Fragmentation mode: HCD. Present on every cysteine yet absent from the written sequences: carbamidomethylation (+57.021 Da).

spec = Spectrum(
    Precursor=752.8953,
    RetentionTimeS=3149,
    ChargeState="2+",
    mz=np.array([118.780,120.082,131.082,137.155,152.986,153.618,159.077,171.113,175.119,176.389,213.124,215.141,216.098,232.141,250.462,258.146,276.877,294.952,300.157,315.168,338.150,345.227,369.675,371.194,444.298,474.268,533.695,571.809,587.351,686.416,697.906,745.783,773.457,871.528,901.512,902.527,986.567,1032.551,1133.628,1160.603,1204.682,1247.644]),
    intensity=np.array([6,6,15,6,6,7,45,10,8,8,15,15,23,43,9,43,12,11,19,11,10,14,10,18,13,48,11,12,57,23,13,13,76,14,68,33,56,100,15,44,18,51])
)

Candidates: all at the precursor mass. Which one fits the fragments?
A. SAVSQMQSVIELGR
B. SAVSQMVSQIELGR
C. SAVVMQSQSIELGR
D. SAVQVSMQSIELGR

Candidate A, SAVSQMQSVIELGR. Ion matches (b and y): 13 for A, 11 for B, 8 for C and 8 for D.

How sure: confident, 99%
Peaks accounted for: 131.082 a2+ | 159.077 b2+ | 171.113 AV internal | 175.119 y1+ | 216.098 SQ internal | 232.141 y2+ | 258.146 b3+ | 300.157 ELG internal | 315.168 VSQ internal | 345.227 y3+ | 474.268 y4+ | 571.809 y10-H2O++ | 587.351 y5+ | 686.416 y6+ | 773.457 y7+ | 901.512 y8+ | 1032.551 y9+ | 1160.603 y10+ | 1247.644 y11+